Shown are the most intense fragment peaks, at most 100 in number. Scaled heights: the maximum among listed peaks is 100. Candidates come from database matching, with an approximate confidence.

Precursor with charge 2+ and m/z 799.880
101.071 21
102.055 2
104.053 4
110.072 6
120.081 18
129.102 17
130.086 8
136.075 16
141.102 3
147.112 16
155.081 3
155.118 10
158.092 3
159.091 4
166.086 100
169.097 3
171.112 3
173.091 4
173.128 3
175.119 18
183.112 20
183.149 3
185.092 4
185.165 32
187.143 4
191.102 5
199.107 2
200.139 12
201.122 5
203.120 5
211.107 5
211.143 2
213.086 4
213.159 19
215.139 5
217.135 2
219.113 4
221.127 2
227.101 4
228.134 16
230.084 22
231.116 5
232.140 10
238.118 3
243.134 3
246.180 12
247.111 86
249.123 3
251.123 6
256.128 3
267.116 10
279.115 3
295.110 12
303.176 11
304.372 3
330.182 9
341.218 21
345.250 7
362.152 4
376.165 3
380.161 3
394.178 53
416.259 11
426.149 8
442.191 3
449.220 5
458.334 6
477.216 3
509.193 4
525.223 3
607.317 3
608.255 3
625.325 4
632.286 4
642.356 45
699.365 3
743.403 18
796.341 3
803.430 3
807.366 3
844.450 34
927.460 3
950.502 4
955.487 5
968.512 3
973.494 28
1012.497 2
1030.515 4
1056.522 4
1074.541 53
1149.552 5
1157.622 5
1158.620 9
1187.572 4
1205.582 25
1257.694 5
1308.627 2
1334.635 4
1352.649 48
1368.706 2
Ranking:
* VM(+15.99)FMTETTPELAGR 99%
Chemical formula: C68H111N17O23S2
Monoisotopic mass: 1597.7480 Da
Intensity explained: 54%
Backbone bonds with an ion: 11 of 13
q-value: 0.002
Neutral mass: 1597.745 Da
Order not fixed by the main ion series: V1-M2, P9-E10
Peaks accounted for:
b2: 247.111
b3: 394.178
y10: 1074.541
y12: 1352.649
y6: 642.356
y8: 844.450
y9: 973.494
y11: 1205.582
b2-CH4SO: 183.112
y7: 743.403
y1: 175.119
F immonium: 120.081
internal M(+15.99)F: 295.110
y4: 416.259
y3: 303.176
internal M(+15.99)F-CO: 267.116
y2: 232.140
b3-CH4SO: 330.182
internal M(+15.99)FM: 426.149
internal FM-CO: 251.123
internal EL-CO: 215.139
y9-H2O: 955.487
y10-H2O: 1056.522
y12-H2O: 1334.635
internal FMT-H2O: 362.152
M immonium: 104.053
internal PE: 227.101
y11-H2O: 1187.572
y6-NH3: 625.325
internal FMT: 380.161
y1-NH3: 158.092
internal FM: 279.115
internal EL: 243.134
b4: 525.223
b3-H2O: 376.165
b5-H2O: 608.255
internal TP-CO: 171.112
internal TP: 199.107
E immonium: 102.055

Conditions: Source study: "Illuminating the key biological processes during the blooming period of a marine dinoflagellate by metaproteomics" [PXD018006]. This sample is of Prorocentrum donghaiense origin. Sample details: material: cells (field phytoplankton); setting: coastal sea, dinoflagellate bloom area; extract: tryptic peptides, high-pH reversed-phase fraction. Protease: trypsin. Setup: Q Exactive HF, HCD.